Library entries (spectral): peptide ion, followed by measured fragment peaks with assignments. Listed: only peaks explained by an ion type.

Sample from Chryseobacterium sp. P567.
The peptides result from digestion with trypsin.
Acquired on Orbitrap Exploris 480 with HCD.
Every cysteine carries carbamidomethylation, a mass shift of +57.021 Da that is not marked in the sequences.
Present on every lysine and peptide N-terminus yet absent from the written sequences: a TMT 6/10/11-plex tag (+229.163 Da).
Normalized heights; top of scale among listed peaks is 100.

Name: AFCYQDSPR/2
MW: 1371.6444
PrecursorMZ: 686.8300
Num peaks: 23
136.076 16 imm Y
158.092 7 y1-17
175.119 30 y1
230.170 68 intact tag
255.145 46 y2-17
272.172 19 y2
273.212 20 a1
301.207 40 b1
342.177 8 y3-17
359.204 100 y3
420.282 7 a2
448.276 20 b2
580.311 8 a3
608.307 34 b3
677.825 8 parent-18(2+)
743.373 9 a4
765.351 8 y6
771.369 20 b4
899.428 13 b5
925.380 12 y7
1014.454 78 b6
1072.453 25 y8
1101.487 16 b7
Confidence in the match: 99%

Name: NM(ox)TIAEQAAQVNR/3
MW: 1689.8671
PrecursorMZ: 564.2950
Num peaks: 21
175.119 38 y1
200.103 17 int. QA
201.087 31 int. AE
230.170 48 intact tag
289.162 17 y2
344.214 17 b1
388.230 24 y3
491.248 28 b2
516.288 43 y4
574.284 16 b3-18
587.326 100 y5
592.296 74 b3
658.362 85 y6
705.380 64 b4
712.419 19 b5-64
769.396 33 y7-17
776.418 70 b5
786.422 53 y7
905.461 34 b6
915.463 25 y8
986.501 38 y9
Confidence in the match: 99%

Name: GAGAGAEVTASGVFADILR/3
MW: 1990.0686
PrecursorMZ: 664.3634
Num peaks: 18
120.081 15 imm F
175.119 13 y1
230.170 12 intact tag
401.287 16 y3
486.287 9 b4
516.313 7 y4
543.309 31 b5
587.351 13 y5
614.345 45 b6
715.393 10 a7
734.419 31 y6
743.388 100 b7
833.487 9 y7
842.456 15 b8
890.508 29 y8
977.540 37 y9
1048.577 18 y10
1149.624 14 y11
Confidence in the match: 99%

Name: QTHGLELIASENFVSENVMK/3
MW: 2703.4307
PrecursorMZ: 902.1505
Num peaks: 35
120.081 6 imm F
217.081 4 int. SE
230.170 13 intact tag
262.118 3 int. NF
327.182 18 b4(2+)
331.125 7 int. SEN
376.276 26 y1
383.724 12 b5(2+)
448.245 100 b6(2+)
459.276 4 b2
504.787 90 b7(2+)
507.316 44 y2
561.329 26 b8(2+)
596.335 10 b3
596.848 22 b9(2+)
606.385 15 y3
631.359 11 b10-18(2+)
640.364 6 b10(2+)
653.356 6 b4
695.880 12 b11-18(2+)
704.886 6 b11(2+)
720.427 22 y4
761.906 16 b12(2+)
766.440 8 b5
835.440 12 b13(2+)
849.470 12 y5
895.482 17 b6
919.482 5 y6-17
936.501 50 y6
1008.566 20 b7
1035.570 20 y7
1121.651 18 b8
1182.639 6 y8
1192.690 9 b9
1296.683 5 y9
Confidence in the match: 98%

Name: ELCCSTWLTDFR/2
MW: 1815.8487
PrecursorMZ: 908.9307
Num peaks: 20
120.081 10 imm F
158.092 6 y1-17
159.092 13 imm W
175.119 25 y1
215.139 5 int. LT
230.170 36 intact tag
322.187 100 y2
331.218 10 a1
359.213 25 b1
444.304 4 a2
472.297 10 b2
632.327 9 b3
792.356 4 b4
879.388 5 b5
962.427 4 b6-18
963.427 5 b6-18 iso1
980.438 12 b6
1166.516 6 b7
1167.521 8 y9-18
1495.673 7 b10
Confidence in the match: 99%

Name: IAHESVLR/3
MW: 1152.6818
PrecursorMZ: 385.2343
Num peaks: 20
110.071 100 imm H
158.092 2 y1-17
175.119 8 y1
230.170 12 intact tag
267.108 2 int. HE
271.177 4 y2-17
276.179 6 b3(2+)
288.203 3 y2
315.260 3 a1
340.700 2 b4(2+)
343.254 10 b1
370.706 2 y6(2+)
375.211 2 b5-18(2+)
379.231 2 parent-18(3+)
387.272 3 y3
414.292 30 b2
474.303 14 y4
551.350 4 b3
585.336 3 y5-18
603.346 13 y5
Confidence in the match: 99%